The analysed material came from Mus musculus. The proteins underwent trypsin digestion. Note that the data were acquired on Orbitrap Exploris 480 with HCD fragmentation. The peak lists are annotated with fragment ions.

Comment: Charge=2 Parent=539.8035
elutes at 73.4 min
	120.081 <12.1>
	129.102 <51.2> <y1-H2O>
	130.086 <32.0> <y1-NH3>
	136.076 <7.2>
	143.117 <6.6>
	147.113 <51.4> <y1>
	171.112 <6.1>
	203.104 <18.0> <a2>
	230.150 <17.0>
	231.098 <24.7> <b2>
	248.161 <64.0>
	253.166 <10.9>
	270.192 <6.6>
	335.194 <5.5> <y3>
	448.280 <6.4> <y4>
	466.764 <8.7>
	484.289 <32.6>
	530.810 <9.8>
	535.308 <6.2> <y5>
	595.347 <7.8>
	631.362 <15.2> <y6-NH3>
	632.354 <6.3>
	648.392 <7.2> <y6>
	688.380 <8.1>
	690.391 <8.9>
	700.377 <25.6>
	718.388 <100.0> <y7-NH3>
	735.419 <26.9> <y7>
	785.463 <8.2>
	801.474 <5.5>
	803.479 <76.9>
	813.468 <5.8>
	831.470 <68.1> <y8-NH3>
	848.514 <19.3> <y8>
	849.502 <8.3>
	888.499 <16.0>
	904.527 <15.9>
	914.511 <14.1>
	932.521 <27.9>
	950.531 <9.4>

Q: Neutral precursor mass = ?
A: In daltons, 1077.592, from (m/z − 1.00728) × 2.

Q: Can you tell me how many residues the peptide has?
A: 10 residues in total.

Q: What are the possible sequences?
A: TEISLSLTSK
Certainty: near certain
Lower-ranked matches: none close

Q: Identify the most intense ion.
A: The signal at m/z 718.388 is annotated y7-NH3: the last 7 residues (SLSLTSK), charge 1+ after loss of ammonia.

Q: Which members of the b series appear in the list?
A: b2.